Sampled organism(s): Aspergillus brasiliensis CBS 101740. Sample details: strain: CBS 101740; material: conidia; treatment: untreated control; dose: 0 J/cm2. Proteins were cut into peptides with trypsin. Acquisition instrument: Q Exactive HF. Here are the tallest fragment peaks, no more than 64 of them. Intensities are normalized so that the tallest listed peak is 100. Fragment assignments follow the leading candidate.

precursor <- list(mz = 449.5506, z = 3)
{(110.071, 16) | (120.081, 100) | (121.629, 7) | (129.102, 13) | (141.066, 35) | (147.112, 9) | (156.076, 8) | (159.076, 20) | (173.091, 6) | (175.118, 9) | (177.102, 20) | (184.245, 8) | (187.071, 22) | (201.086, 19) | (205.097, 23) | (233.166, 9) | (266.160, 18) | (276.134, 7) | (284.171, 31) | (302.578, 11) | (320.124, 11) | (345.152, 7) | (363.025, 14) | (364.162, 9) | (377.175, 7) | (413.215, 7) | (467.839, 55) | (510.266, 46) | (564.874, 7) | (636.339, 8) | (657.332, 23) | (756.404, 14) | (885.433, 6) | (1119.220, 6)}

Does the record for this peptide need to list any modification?
No.

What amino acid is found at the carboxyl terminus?
Lysine (K)

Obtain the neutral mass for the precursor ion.
Using (m/z − 1.00728) × 3, the mass is 1345.630 Da.

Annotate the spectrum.
110.071 is H immonium, 120.081 is F immonium, 129.102 is y1-18, 147.112 is y1, 159.076 is a2, 173.091 is AE-28 internal, 177.102 is GF-28 internal, 187.071 is b2, 201.086 is AE internal, 205.097 is GF internal, 266.160 is y2-18, 276.134 is GFA internal, 284.171 is y2, 320.124 is DGF internal, 364.162 is PEH internal, 413.215 is y3, 510.266 is y4, 657.332 is y5, 756.404 is y6, 885.433 is y7

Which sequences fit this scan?
ADGFAEVFPEHK
Match confidence: almost certain
Could also be: none

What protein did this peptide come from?
Plasma membrane ATPase (ASPBRDRAFT_131155, A0A1L9UCL1), residues 675 to 686 (other genes whose proteins hold it: 3).

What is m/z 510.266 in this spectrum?
At m/z 510.266 the ion is y4, which denotes the last 4 residues (PEHK), charge 1+.

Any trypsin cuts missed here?
No site was missed.

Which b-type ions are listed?
b2.